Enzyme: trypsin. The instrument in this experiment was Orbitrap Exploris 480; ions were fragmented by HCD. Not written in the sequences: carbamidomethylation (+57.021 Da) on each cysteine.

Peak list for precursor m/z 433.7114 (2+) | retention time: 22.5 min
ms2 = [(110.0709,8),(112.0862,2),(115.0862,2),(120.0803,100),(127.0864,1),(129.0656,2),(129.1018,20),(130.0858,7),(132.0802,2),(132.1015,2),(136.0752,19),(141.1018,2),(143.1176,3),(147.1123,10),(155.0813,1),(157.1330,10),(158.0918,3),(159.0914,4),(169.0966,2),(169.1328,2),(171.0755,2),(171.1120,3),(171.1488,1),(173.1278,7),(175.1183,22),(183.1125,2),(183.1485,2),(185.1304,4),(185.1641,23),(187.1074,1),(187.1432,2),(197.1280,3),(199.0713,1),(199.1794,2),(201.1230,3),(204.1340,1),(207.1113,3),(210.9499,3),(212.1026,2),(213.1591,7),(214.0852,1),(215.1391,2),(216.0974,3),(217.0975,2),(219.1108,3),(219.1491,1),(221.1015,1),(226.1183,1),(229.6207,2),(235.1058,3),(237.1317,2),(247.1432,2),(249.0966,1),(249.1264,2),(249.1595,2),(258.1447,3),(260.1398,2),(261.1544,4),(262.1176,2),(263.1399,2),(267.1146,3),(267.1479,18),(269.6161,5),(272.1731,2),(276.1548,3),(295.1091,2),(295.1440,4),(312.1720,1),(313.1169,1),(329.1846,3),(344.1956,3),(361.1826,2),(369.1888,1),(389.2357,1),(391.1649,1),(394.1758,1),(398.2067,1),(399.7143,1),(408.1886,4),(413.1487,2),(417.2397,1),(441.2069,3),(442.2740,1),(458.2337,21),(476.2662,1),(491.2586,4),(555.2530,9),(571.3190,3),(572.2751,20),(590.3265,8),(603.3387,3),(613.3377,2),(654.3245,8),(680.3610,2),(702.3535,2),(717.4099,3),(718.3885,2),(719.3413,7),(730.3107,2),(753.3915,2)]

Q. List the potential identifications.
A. FFNPADR (prob. 0.95)

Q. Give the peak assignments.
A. 175.12: y1 +R | 361.18: y3 +AD | 458.23: y4 +P | 229.62: y4^2 | 572.28: y5 +N | 719.34: y6 +F | 295.14: b2 +FF | 158.09: y1-NH3 | 441.21: y4-NH3 | 555.25: y5-NH3 | 267.15: a2 | 141.10: internal PA-CO | 169.10: internal PA | 212.10: internal NP | 262.12: internal FN | 112.09: immonium R-NH3 | 120.08: immonium F